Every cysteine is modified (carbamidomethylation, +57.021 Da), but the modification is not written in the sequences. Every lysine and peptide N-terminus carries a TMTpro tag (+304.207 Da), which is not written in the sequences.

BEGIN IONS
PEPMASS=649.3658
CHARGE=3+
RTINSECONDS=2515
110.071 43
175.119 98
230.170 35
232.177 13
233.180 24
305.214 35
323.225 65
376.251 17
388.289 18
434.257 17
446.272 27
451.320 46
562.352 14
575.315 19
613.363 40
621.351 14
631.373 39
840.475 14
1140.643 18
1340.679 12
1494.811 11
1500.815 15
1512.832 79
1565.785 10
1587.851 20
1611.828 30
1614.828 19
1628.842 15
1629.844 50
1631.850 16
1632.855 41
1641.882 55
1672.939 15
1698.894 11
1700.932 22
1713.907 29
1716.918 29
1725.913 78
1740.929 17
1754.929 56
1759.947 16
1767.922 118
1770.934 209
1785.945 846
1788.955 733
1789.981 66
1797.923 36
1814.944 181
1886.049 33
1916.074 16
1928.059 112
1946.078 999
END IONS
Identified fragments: y1 175.119; tag ion 305.214; b1 434.257; y4 446.272; y5 575.315; y11-18 1494.811; b8 1500.815; y11 1512.832; b9 1587.851; a10 1672.939; b10 1700.932; b11-17 1754.929; parent 1946.078
Potential peptides: {"EGSPLKEESLAR, carrying a sodium ion in place of a proton (+21.982 Da) at an undetermined site": "tentative"}
Precursor neutral mass: 1945.076 Da

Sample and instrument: Species: Rattus norvegicus. Sample conditions: material: hippocampus; time: aged (70 weeks old at start); tmt mix: ethanol gavage and water gavage rats; fraction: 21. The protease used was trypsin. Data were collected on Q Exactive HF.